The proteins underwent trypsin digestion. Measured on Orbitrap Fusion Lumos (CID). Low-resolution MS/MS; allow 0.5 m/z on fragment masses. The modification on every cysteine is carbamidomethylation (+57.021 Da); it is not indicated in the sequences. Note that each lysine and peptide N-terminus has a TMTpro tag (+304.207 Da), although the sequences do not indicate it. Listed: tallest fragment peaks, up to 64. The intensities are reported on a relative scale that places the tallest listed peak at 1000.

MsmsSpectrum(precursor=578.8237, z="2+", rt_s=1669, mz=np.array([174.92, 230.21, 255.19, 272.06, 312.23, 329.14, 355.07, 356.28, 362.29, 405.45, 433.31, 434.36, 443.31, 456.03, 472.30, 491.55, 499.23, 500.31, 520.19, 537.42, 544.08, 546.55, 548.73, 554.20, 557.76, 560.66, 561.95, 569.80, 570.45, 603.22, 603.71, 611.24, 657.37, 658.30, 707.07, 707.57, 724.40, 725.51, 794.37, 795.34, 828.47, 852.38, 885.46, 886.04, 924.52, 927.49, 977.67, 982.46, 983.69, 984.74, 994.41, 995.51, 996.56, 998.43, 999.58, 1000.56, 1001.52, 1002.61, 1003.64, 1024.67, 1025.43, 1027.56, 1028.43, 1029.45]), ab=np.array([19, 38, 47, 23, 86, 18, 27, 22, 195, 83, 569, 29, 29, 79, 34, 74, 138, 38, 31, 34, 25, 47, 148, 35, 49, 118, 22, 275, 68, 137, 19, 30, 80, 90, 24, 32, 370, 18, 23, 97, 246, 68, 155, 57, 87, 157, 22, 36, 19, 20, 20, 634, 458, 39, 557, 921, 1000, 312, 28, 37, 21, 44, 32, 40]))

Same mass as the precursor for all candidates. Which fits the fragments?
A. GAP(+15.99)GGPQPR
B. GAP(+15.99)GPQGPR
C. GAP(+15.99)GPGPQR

B (GAP(+15.99)GPQGPR).

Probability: 0.90
Peaks accounted for: 255.19 (y2-NH3), 272.06 (y2), 312.23 (y3-NH3), 329.14 (y3), 362.29 (b1), 433.31 (b2), 434.36 (b2 iso1), 569.80 (p-H2O^2), 603.22 (b4), 611.24 (y6), 724.40 (y7), 725.51 (y7 iso1), 795.34 (y8), 828.47 (b6), 885.46 (b7), 982.46 (b8)